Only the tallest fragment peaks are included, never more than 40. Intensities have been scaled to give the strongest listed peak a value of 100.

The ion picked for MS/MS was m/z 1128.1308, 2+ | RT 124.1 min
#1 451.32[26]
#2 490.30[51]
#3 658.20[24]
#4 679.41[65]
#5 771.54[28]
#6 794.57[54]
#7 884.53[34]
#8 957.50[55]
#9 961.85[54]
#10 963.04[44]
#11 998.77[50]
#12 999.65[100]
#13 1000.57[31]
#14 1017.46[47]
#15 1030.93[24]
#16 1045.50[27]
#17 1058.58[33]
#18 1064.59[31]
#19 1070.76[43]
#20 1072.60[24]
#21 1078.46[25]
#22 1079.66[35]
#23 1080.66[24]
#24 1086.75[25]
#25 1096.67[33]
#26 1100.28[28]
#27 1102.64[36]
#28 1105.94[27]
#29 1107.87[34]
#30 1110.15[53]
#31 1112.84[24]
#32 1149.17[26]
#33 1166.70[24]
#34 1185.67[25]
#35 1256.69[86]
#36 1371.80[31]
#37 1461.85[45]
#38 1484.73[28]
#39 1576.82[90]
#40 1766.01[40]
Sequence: (+304.21)-GQPAIIDGELYN(+0.98)EVK(+304.21)
Confidence: 99%
Modifications: a TMTpro tag on the N-terminus, deamidation on N12 and a TMTpro tag on K15
Calculated monoisotopic mass: 2254.2342 Da
Precursor error: +5.7 ppm
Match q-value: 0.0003
Protein match: Nuclear migration protein nudC (NUDC, Q9Y266)
Protein positions: 213-227
Protein's organism: Homo sapiens
Residues whose order the peaks leave open: G1-Q2, P3-I5, G8-E9, E13-V14
Ion assignments:
#1 451.32[26] <y1>
#2 490.30[51] <b2>
#3 658.20[24] <?>
#4 679.41[65] <y3>
#5 771.54[28] <b5>
#6 794.57[54] <y4>
#7 884.53[34] <b6>
#8 957.50[55] <y5>
#9 961.85[54] <?>
#10 963.04[44] <?>
#11 998.77[50] <?>
#12 999.65[100] <b7>
#13 1000.57[31] <b7 isotope>
#14 1017.46[47] <?>
#15 1030.93[24] <?>
#16 1045.50[27] <?>
#17 1058.58[33] <?>
#18 1064.59[31] <?>
#19 1070.76[43] <y6>
#20 1072.60[24] <?>
#21 1078.46[25] <?>
#22 1079.66[35] <?>
#23 1080.66[24] <?>
#24 1086.75[25] <?>
#25 1096.67[33] <?>
#26 1100.28[28] <?>
#27 1102.64[36] <?>
#28 1105.94[27] <?>
#29 1107.87[34] <?>
#30 1110.15[53] <?>
#31 1112.84[24] <?>
#32 1149.17[26] <?>
#33 1166.70[24] <?>
#34 1185.67[25] <b9>
#35 1256.69[86] <y8>
#36 1371.80[31] <y9>
#37 1461.85[45] <b11>
#38 1484.73[28] <y10>
#39 1576.82[90] <b12>
#40 1766.01[40] <y13>

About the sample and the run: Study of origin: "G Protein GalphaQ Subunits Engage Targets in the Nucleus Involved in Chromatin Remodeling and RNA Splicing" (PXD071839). Origin (species): Homo sapiens. Recorded for this sample: strain: HEK293A; material: cells; extract: streptavidin pulldown of biotinylated proteins; multiplexed conditions: Galphaq(Q209L)-TurboID, Galphaq(wild type)-TurboID, TurboID-CaaX control. The protease used was trypsin. Fragmentation was carried out by CID, with Orbitrap Fusion as the instrument. Fragments were measured at unit resolution, so match them within 0.5 m/z.